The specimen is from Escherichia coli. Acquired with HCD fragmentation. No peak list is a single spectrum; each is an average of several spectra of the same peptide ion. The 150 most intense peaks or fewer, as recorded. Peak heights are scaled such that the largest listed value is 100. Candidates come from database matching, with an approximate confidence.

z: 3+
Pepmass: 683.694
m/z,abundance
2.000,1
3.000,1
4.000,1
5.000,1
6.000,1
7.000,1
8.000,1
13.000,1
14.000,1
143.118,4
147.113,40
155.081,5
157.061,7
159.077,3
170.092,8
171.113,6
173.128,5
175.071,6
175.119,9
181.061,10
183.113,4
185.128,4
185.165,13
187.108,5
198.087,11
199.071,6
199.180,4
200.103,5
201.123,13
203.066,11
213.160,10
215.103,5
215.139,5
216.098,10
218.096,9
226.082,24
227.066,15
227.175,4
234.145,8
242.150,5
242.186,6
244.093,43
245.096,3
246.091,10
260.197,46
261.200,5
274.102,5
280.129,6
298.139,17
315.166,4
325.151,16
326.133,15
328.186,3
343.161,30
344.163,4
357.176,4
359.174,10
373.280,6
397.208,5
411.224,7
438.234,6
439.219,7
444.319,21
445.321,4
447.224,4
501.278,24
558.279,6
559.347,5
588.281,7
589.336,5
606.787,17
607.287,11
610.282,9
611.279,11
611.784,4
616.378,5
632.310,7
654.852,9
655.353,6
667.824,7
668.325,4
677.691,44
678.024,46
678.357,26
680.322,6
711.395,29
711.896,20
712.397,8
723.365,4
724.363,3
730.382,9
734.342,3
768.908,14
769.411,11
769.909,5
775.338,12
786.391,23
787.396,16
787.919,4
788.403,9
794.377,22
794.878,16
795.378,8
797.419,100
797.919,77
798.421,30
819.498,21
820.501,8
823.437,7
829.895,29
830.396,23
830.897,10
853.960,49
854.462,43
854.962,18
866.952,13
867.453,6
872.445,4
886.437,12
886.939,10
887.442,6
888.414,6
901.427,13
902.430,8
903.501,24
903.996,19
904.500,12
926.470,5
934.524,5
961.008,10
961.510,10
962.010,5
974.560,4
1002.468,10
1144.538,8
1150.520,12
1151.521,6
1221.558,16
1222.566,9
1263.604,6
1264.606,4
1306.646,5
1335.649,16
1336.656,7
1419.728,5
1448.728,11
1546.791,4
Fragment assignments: 147.11 -> y_1 +K | 260.20 -> y_2 +I | 373.28 -> y_3 +I | 444.32 -> y_4 +A | 559.35 -> y_5 +D | 819.50 -> y_7 +FI | 934.52 -> y_8 +N[Deamidated] | 589.34 -> y_10^2+ +SR | 654.85 -> y_11^2+ +M | 711.40 -> y_12^2+ +L | 768.91 -> y_13^2+ +D | 797.42 -> y_14^2+ +G | 853.96 -> y_15^2+ +L | 903.50 -> y_16^2+ +V | 961.01 -> y_17^2+ +D | 244.09 -> b_2 +QD | 343.16 -> b_3 +V | 558.28 -> b_10^2+ | 242.19 -> y_2-H2O | 226.08 -> b_2-H2O | 227.07 -> b_2-NH3 | 325.15 -> b_3-H2O | 326.13 -> b_3-NH3 | 438.23 -> b_4-H2O | 439.22 -> b_4-NH3 | 610.28 -> b_6-H2O | 723.37 -> b_7-H2O | 606.79 -> b_11-H2O^2+ | 680.32 -> b_12-H2O^2+ | 794.38 -> b_14-H2O^2+ | 829.90 -> b_15-H2O^2+ | 886.44 -> b_16-H2O^2+ | 216.10 -> a_2 | 315.17 -> a_3 | 677.69 -> prec-H2O^3+ | 143.12 -> int(LG-CO) | 171.11 -> int(LG) | 185.13 -> int(AI) | 185.17 -> int(VL-CO) | 187.11 -> int(DV-CO) | 199.18 -> int(II-CO) | 213.16 -> int(VL) | 215.10 -> int(DV) | 227.18 -> int(II) | 328.19 -> int(DVL) | 447.22 -> int(FIDA) | 245.10 -> b_2 iso1 | 261.20 -> y_2 iso1 | 344.16 -> b_3 iso1 | 445.32 -> y_4 iso1 | 607.29 -> b_11-H2O^2+ iso1 | 655.35 -> y_11^2+ iso1 | 678.02 -> prec-H2O^3+ iso1 | 678.36 -> prec-H2O^3+ iso2 | 711.90 -> y_12^2+ iso1 | 712.40 -> y_12^2+ iso2 | 724.36 -> b_7-H2O iso1 | 769.41 -> y_13^2+ iso1 | 769.91 -> y_13^2+ iso2 | 794.88 -> b_14-H2O^2+ iso1 | 795.38 -> b_14-H2O^2+ iso2 | 797.92 -> y_14^2+ iso1 | 798.42 -> y_14^2+ iso2 | 820.50 -> y_7 iso1 | 830.40 -> b_15-H2O^2+ iso1 | 830.90 -> b_15-H2O^2+ iso2 | 854.46 -> y_15^2+ iso1 | 854.96 -> y_15^2+ iso2 | 886.94 -> b_16-H2O^2+ iso1 | 887.44 -> b_16-H2O^2+ iso2 | 904.00 -> y_16^2+ iso1 | 904.50 -> y_16^2+ iso2 | 961.51 -> y_17^2+ iso1 | 962.01 -> y_17^2+ iso2
ID: QDVLGDLMSRN[Deamidated]FIDAIIK
ID confidence: very strong
Other contenders: -
Monoisotopic mass: 2048.0612 Da
Intensity explained: 70%
Bond coverage: 15 of 17
From protein: Trigger factor (tig, P0A850)
Location: 64-81
Taxon: Escherichia coli
Order not fixed by the main ion series: S9-R10, F12-I13